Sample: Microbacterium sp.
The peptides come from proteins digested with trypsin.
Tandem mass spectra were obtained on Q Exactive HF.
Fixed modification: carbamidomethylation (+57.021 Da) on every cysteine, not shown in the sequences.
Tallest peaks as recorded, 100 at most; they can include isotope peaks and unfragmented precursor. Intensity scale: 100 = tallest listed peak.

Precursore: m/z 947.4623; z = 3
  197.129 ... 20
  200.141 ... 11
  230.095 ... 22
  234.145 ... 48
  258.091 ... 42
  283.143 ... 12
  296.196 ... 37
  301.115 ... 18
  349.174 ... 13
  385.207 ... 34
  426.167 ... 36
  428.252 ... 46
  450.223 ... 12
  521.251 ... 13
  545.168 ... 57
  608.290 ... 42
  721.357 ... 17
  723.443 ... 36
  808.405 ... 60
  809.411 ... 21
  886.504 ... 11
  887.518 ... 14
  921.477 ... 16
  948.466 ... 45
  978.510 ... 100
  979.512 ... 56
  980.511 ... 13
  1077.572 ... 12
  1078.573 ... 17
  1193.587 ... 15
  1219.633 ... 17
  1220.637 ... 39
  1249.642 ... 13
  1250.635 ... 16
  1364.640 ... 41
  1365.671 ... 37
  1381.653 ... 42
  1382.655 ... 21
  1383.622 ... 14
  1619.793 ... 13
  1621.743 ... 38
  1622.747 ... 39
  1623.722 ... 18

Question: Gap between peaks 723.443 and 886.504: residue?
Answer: With a residue mass of 163.063, tyrosine (Y) matches the gap of 163.061.

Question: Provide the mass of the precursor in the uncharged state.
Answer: Neutral mass: 2839.365 Da; formula: (m/z − 1.00728) × 3.

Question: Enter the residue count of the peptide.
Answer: The peptide has 27 residues.

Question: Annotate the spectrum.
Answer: 234.145 (y2+) | 349.174 (y3+) | 450.223 (y4+) | 521.251 (y5+) | 608.290 (y6+) | 808.405 (y8+) | 921.477 (y9+) | 978.510 (y10+) | 1077.572 (y11+) | 1249.642 (y13+) | 1364.640 (y14+) | 1621.743 (y16+) | 200.141 (b2+) | 428.252 (b4+) | 723.443 (b7+) | 886.504 (b8+) | 1219.633 (b11+) | 197.129 (internal PV) | 230.095 (internal PC-CO) | 258.091 (internal PC) | 296.196 (internal PVV) | 385.207 (internal DVGL) | 426.167 (internal YFD) | 545.168 (internal PCDGD) | 721.357 (internal PVVYFD) | 809.411 (y8+ M+1) | 979.512 (y10+ M+1) | 980.511 (y10+ M+2) | 1250.635 (y13+ M+1) | 1622.747 (y16+ M+1)

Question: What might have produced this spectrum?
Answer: AKDIPVVYFDAPCDGDVGLSLSATDSK (0.99)

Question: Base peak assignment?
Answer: The peak at m/z 978.510 is the ion y10+, which here means the last 10 residues (GLSLSATDSK), charge 1+.

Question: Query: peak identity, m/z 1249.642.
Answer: That's y13+ at m/z 1249.642, in other words the last 13 residues (GDVGLSLSATDSK), charge 1+.

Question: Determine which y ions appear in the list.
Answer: y2, y3, y4, y5, y6, y8, y9, y10, y11, y13, y14 and y16.

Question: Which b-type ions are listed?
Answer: b2, b4, b7, b8 and b11.